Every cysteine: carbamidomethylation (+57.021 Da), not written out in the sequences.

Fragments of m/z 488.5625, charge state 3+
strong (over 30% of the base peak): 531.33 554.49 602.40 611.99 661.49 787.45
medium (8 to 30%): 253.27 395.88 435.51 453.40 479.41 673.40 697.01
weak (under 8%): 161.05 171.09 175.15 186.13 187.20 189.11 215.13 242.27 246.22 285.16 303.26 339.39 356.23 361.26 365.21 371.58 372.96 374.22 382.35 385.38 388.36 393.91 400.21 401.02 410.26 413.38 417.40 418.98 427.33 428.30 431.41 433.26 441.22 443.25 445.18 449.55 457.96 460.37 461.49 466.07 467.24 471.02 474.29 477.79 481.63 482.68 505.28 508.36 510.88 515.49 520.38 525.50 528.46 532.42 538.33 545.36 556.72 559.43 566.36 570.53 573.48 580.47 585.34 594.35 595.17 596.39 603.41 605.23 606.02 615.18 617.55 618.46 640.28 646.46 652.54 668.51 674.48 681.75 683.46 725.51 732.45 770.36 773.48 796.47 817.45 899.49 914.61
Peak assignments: 175.15 -> y1 +R, 505.28 -> y4 +SRS, 253.27 -> y4^2, 395.88 -> y7^2 +LGD, 453.40 -> y8^2 +D, 554.49 -> y10^2 +SD, 611.99 -> y11^2 +D, 661.49 -> y12^2 +V, 697.01 -> y13^2 +A, 787.45 -> b8, 531.33 -> a6
Suggested sequence: AAVDSDDLGDSRSR, probability 99%
Modified residues: none; Elemental formula: C56H94N20O26; Monoisotopic mass: 1462.6648 Da; Error: +0.6 ppm; Explained intensity: 51%; Bonds covered: 9 of 13; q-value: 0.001; Neutral mass: 1462.666 Da; Residues whose order the peaks leave open: S5-D6, G9-D10, S11-S13

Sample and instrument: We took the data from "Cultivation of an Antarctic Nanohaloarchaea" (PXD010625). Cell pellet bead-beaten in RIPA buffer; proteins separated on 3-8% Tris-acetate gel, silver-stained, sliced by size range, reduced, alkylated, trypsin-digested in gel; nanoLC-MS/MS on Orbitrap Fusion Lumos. Experimental condition: run type: fraction series; organism: Candidatus Nanohaloarchaeum antarcticus with Halorubrum lacusprofundi (enrichment co-culture); material: cells (whole cell protein extract); extract: SDS-PAGE gel slice, in-gel trypsin digest; fraction: gel slice below 52 kDa. Proteins were digested with trypsin. Acquisition was done on Orbitrap Fusion Lumos. Fragments were measured at unit resolution, so match them within 0.5 m/z.